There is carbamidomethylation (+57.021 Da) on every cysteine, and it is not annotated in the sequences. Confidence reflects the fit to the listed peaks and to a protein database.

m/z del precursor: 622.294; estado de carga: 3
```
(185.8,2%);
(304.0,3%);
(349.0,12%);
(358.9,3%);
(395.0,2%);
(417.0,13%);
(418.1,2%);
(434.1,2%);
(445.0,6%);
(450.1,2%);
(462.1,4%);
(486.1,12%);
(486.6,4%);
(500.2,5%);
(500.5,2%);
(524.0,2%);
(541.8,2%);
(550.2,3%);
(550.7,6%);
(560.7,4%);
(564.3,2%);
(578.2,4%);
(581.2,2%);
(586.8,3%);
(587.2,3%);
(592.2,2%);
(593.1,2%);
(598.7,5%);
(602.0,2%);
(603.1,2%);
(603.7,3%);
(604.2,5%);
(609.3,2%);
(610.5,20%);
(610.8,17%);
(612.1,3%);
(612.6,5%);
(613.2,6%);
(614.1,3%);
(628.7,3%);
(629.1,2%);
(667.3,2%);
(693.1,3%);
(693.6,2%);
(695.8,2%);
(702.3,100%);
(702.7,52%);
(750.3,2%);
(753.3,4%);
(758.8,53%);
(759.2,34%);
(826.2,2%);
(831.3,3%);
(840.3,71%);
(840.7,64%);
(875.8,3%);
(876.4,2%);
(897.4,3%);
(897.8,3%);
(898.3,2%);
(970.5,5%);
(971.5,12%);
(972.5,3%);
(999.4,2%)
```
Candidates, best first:
* ANYLFTSESVAEGHPDK [high]
Molecular formula: C82H121N21O29
Calculated mass: 1863.8639 Da
Intensity explained: 42%
Bonds covered: 8 of 16
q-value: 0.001
Measured neutral mass: 1863.860 Da
Fragment assignments:
```
(185.8,2%) n/a;
(304.0,3%) n/a;
(349.0,12%) b3;
(358.9,3%) y3;
(395.0,2%) n/a;
(417.0,13%) n/a;
(418.1,2%) n/a;
(434.1,2%) n/a;
(445.0,6%) n/a;
(450.1,2%) n/a;
(462.1,4%) b4;
(486.1,12%) n/a;
(486.6,4%) n/a;
(500.2,5%) n/a;
(500.5,2%) n/a;
(524.0,2%) n/a;
(541.8,2%) n/a;
(550.2,3%) n/a;
(550.7,6%) n/a;
(560.7,4%) n/a;
(564.3,2%) n/a;
(578.2,4%) y11++;
(581.2,2%) n/a;
(586.8,3%) n/a;
(587.2,3%) n/a;
(592.2,2%) n/a;
(593.1,2%) n/a;
(598.7,5%) n/a;
(602.0,2%) n/a;
(603.1,2%) n/a;
(603.7,3%) n/a;
(604.2,5%) n/a;
(609.3,2%) b5;
(610.5,20%) n/a;
(610.8,17%) n/a;
(612.1,3%) n/a;
(612.6,5%) n/a;
(613.2,6%) n/a;
(614.1,3%) n/a;
(628.7,3%) y12++;
(629.1,2%) n/a;
(667.3,2%) n/a;
(693.1,3%) n/a;
(693.6,2%) n/a;
(695.8,2%) n/a;
(702.3,100%) y13++;
(702.7,52%) n/a;
(750.3,2%) n/a;
(753.3,4%) y7;
(758.8,53%) y14++;
(759.2,34%) n/a;
(826.2,2%) n/a;
(831.3,3%) n/a;
(840.3,71%) y15++;
(840.7,64%) n/a;
(875.8,3%) n/a;
(876.4,2%) n/a;
(897.4,3%) y16++;
(897.8,3%) n/a;
(898.3,2%) n/a;
(970.5,5%) n/a;
(971.5,12%) n/a;
(972.5,3%) n/a;
(999.4,2%) n/a
```

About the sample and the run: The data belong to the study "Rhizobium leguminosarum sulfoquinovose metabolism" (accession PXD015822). Taxon: Rhizobium cf. leguminosarum. The sample: material: whole cell lysate; treatment: sulfoquinovose. Proteins were digested with trypsin. Which instrument and fragmentation? LTQ Orbitrap Elite and CID. Expect fragment mass errors of up to 0.5 m/z.